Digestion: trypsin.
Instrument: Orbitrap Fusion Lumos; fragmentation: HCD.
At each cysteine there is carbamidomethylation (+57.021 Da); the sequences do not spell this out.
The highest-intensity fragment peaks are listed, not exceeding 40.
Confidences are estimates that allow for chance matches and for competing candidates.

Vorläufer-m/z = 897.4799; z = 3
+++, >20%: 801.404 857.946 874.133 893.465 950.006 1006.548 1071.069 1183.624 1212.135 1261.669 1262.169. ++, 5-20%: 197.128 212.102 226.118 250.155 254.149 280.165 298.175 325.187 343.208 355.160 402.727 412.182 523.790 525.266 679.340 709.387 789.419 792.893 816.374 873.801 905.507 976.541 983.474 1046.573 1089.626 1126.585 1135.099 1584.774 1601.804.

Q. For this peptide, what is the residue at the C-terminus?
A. Arginine, written R.

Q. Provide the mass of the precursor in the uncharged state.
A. Neutral mass: 2689.418 Da; formula: (m/z − 1.00728) × 3.

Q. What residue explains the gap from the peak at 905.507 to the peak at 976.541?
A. A gap of 71.034 fits alanine (A), residue mass 71.037.

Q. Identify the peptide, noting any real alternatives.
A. APVGPQELLALPNSAADLEAFSRPAR, 99%

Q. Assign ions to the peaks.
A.
197.128: int(PV)
212.102: int(PN)
226.118: int(PQ)
254.149: int(PVG)
325.187: b4
343.208: y3
355.160: int(PQE)
402.727: y7^2
412.182: int(GPQE)
523.790: y9^2
679.340: b7
792.893: y15-NH3^2
801.404: y15^2
857.946: y16^2
873.801: y25^3
874.133: y25^3 13C
893.465: y17^2
905.507: b9
950.006: y18^2
976.541: b10
1006.548: y19^2
1046.573: y9
1071.069: y20^2
1089.626: b11
1126.585: y21-NH3^2
1135.099: y21^2
1183.624: y22^2
1212.135: y23^2
1261.669: y24^2
1262.169: y24^2 13C
1584.774: y15-NH3
1601.804: y15